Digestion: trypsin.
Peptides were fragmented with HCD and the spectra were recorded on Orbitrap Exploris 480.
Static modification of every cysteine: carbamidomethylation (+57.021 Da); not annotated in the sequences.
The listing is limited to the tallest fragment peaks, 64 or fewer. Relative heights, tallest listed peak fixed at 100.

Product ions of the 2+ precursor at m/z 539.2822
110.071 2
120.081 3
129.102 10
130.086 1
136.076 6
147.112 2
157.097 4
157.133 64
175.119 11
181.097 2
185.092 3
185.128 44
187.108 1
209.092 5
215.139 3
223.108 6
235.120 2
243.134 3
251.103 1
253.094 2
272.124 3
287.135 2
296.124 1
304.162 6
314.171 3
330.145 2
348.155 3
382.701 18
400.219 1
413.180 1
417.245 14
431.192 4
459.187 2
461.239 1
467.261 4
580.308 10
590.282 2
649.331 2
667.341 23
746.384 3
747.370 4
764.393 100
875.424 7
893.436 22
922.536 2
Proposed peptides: {"ALEPSYLER": 0.99}
Theoretical neutral mass: 1076.5502 Da | Bond coverage: 7 of 8 | Stretches of unproven order: A1-L2
Interpreted peaks: [(136.076, "immonium Y"), (157.097, "internal-PS-CO"), (157.133, "a2"), (175.119, "y1"), (185.092, "internal-PS"), (185.128, "b2"), (215.139, "internal-LE-CO"), (223.108, "internal-SY-CO"), (243.134, "internal-LE"), (251.103, "internal-SY"), (287.135, "y2-NH3"), (304.162, "y2"), (314.171, "b3"), (330.145, "internal-PSY-H2O"), (348.155, "internal-PSY"), (382.701, "y6^2"), (400.219, "y3-NH3"), (417.245, "y3"), (461.239, "internal-PSYL"), (580.308, "y4"), (590.282, "internal-PSYLE"), (649.331, "y5-H2O"), (667.341, "y5"), (746.384, "y6-H2O"), (747.370, "y6-NH3"), (764.393, "y6"), (875.424, "y7-H2O"), (893.436, "y7")]